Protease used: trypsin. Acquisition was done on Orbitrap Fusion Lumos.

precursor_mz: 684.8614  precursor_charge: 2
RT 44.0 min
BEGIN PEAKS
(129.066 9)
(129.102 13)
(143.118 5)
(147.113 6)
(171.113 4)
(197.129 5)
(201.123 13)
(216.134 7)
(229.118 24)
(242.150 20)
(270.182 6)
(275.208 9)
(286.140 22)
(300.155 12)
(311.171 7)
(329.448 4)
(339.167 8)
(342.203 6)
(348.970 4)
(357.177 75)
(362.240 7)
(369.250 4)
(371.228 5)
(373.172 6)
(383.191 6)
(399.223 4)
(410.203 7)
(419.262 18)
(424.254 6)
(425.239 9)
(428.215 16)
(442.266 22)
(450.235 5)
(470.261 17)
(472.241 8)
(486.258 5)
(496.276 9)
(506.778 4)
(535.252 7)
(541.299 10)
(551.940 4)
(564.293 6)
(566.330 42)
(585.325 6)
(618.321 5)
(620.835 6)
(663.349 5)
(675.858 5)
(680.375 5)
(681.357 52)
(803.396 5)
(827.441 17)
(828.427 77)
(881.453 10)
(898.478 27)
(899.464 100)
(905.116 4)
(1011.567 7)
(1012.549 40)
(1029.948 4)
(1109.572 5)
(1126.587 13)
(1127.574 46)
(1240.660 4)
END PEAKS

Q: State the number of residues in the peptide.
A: 13 amino acid residues.

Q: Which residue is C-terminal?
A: Lysine (K)

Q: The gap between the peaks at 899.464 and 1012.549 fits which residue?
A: The difference is 113.085, which corresponds to leucine or isoleucine (L/I), residue mass 113.084.

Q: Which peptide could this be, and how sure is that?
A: AGLDLAFN[Deamidated]FGSKK
Posterior probability: 0.98

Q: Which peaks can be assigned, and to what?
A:
147.113  y1
275.208  y2
362.240  y3
419.262  y4
566.330  y5
681.357  y6
828.427  y7
899.464  y8
450.235  y8++
1012.549  y9
506.778  y9++
1127.574  y10
564.293  y10++
1240.660  y11
620.835  y11++
129.066  b2
242.150  b3
357.177  b4
470.261  b5
541.299  b6
803.396  b8
129.102  y1-H2O
663.349  y6-H2O
881.453  y8-H2O
1109.572  y10-H2O
339.167  b4-H2O
442.266  a5
675.858  precursor-H2O++
143.118  GL-CO internal
171.113  GL internal
201.123  LD-CO internal
216.134  SK internal
229.118  LD internal
286.140  GLD internal
300.155  DLA internal
342.203  LDL internal
399.223  GLDL internal

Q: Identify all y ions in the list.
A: y1, y2, y3, y4, y5, y6, y7, y8, y9, y10 and y11.

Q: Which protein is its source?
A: Major outer membrane protein OmpA (PI172_1321, A0AAD1F7C5), residues 171 to 183 (other genes whose proteins hold it: 10).

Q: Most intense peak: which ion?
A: It is y8 at m/z 899.464: the last 8 residues (AFNFGSKK), charge 1+.